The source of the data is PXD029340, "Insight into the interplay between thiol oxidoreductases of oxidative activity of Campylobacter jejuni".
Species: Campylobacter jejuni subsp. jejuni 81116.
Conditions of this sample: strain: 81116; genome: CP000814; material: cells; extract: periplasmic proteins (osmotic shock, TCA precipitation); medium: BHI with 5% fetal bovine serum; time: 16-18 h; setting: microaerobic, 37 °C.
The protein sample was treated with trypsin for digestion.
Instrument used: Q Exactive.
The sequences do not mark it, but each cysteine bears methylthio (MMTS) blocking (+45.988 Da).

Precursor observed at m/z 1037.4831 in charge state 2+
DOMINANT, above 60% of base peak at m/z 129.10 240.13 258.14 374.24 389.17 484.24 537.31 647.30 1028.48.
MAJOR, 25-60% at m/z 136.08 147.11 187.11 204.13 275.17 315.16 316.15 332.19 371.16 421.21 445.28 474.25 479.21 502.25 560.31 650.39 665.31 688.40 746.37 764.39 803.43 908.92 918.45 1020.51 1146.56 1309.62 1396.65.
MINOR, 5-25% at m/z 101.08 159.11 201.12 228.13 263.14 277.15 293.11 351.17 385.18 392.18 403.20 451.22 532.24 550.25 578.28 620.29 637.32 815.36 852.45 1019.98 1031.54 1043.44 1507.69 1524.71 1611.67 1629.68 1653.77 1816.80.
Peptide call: EKYEQSYDIDDKDIQGK
Posterior probability: 99%
Modifications: none
Elemental formula: C89H136N22O35
Calculated mass: 2072.9538 Da
Mass error: -1.1 ppm
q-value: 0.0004
Peak assignments: 204.13 = y2, 332.19 = y3, 445.28 = y4, 560.31 = y5, 688.40 = y6, 803.43 = y7, 918.45 = y8, 1031.54 = y9, 1146.56 = y10, 1309.62 = y11, 1396.65 = y12, 1524.71 = y13, 1653.77 = y14, 1816.80 = y15, 908.92 = y15²⁺, 258.14 = b2, 421.21 = b3, 550.25 = b4, 1043.44 = b8, 1629.68 = b13, 815.36 = b13²⁺, 187.11 = y2-NH3, 315.16 = y3-NH3, 451.22 = y8-NH3²⁺, 1507.69 = y13-NH3, 240.13 = b2-H2O, 403.20 = b3-H2O, 532.24 = b4-H2O, 1611.67 = b13-H2O, 1028.48 = precursor-H2O²⁺, 293.11 = internal-YE, 392.18 = internal-YDI, 479.21 = internal-SYDI, 136.08 = imm Y